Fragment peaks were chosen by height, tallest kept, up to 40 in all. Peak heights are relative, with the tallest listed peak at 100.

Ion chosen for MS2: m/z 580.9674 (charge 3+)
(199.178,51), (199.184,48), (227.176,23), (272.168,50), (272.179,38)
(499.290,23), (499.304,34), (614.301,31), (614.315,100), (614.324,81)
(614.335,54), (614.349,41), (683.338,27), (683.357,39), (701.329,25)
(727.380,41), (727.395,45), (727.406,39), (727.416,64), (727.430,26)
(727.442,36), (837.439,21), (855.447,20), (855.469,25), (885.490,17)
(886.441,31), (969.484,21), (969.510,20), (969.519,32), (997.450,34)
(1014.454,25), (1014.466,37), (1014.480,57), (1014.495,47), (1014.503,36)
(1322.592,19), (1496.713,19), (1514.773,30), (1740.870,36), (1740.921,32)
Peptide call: LLDTGNSANQLDNIPR
Posterior probability: 99%
Lower-ranked matches: -
Modified residues: none
Formula: C72H121N23O27
Monoisotopic mass: 1739.8802 Da
Intensity explained: 40%
Cleavages seen: 8 of 15
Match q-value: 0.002
Specificity: one end was not made by the enzyme
Stretches of unproven order: D3-N6, S7-A8, N13-I14, P15-R16
Ions assigned: 199.178: a2, 227.176: b2, 272.168: y2, 499.304: y4, 614.315: b6, 614.324: y5, 683.338: b7-H2O, 727.406: y6, 855.469: y7, 886.441: b9, 969.510: y8, 997.450: b10-NH3, 1014.480: b10, 1496.713: y14-H2O

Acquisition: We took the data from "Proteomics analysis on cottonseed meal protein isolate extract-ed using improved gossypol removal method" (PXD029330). The sample was taken from Gossypium hirsutum. The study developed an alkaline extraction with an acidified ethanol gossypol-removal step to make a cottonseed meal protein isolate fit for human food. Label-free shotgun proteomics compared the isolate before and after gossypol removal, with three biological replicates each. Digestibility fractions from an in vitro pepsin and trypsin/chymotrypsin assay were also profiled. Alkaline protein extraction and acid precipitation, then 0.34 M phosphoric acid in 95% ethanol gossypol removal. Filter-based trypsin digestion. Nano-LC C18, 75 min gradient, TripleTOF 6600 data-dependent acquisition, top 30 precursors. Experimental condition: material: cottonseed meal protein isolate; treatment: gossypol removal (phosphoric acid in ethanol). Peptides were produced with trypsin as the protease. Data acquired on TripleTOF 6600.